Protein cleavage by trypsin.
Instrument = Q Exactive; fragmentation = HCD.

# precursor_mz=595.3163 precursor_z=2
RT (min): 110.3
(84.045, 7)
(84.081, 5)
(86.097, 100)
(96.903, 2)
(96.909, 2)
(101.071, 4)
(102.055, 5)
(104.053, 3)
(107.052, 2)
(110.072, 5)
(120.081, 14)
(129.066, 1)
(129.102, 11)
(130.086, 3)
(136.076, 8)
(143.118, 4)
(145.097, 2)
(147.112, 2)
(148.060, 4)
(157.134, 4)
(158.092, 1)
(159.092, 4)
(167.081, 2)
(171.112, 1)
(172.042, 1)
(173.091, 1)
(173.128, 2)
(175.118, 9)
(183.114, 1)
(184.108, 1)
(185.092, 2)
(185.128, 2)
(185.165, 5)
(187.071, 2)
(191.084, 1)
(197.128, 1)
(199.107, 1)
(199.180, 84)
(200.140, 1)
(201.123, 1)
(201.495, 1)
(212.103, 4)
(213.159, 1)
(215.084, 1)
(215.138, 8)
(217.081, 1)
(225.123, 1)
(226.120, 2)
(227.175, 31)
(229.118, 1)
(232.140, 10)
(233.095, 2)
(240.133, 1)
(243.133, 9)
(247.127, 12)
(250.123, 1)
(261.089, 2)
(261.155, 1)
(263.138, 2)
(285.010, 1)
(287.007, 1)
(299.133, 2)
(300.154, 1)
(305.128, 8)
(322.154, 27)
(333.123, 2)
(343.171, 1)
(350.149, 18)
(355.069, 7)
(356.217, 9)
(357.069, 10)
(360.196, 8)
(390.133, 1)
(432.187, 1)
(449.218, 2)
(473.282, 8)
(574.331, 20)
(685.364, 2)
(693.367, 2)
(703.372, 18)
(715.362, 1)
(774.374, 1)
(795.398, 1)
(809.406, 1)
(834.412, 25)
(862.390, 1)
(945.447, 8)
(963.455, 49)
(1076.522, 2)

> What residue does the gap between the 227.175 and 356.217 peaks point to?
Spacing 129.042 -> glutamate (E), residue mass 129.043.

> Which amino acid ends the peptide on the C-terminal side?
R (arginine).

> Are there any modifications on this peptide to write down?
No.

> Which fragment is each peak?
84.045 = E-H2O immonium; 86.097 = L/I immonium; 101.071 = Q immonium; 102.055 = E immonium; 104.053 = M immonium; 158.092 = y1-NH3; 175.118 = y1; 197.128 = int TL-H2O; 199.180 = a2; 215.138 = int TL; 225.123 = int IE-H2O; 227.175 = b2; 232.140 = y2; 233.095 = int EM-CO; 243.133 = int IE; 261.089 = int EM; 343.171 = y3-NH3; 356.217 = b3; 360.196 = y3; 390.133 = int EME; 473.282 = y4; 574.331 = y5; 685.364 = y6-H2O; 703.372 = y6; 834.412 = y7; 945.447 = y8-H2O; 963.455 = y8

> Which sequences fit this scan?
LIEMETLQGR
Assignment confidence: secure
Close rivals: none

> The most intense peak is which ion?
The ion L/I immonium gives the peak at m/z 86.097; it corresponds to the immonium ion of leucine or isoleucine.